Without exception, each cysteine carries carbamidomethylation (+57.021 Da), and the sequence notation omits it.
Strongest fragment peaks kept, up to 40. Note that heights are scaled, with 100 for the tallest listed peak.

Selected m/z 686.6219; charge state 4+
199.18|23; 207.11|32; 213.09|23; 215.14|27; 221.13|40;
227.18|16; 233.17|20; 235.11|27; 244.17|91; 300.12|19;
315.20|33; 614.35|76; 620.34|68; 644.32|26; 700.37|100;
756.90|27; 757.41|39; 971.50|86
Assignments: 199.18 (int. II-CO); 227.18 (int. II); 244.17 (y2); 315.20 (y3); 614.35 (y6); 700.37 (b13++); 756.90 (b14++); 757.41 (b14++ isotope); 971.50 (y9)
Match: KAFEEAEKNAPAIIFIDELDAIAPK - good, 90%
Modified residues: none
Elemental formula: C126H199N29O39
Calculated mass: 2742.4480 Da
Mass error: +3.8 ppm
Matched intensity: 64%
Cleavages seen: 6 of 24
From protein: Transitional endoplasmic reticulum ATPase (Vcp, Q01853)
Species: Mus musculus
Observed mass: 2742.458 Da

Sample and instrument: The biological material was derived from Mus musculus. The digest was prepared with trypsin. Instrument for these spectra: Q Exactive.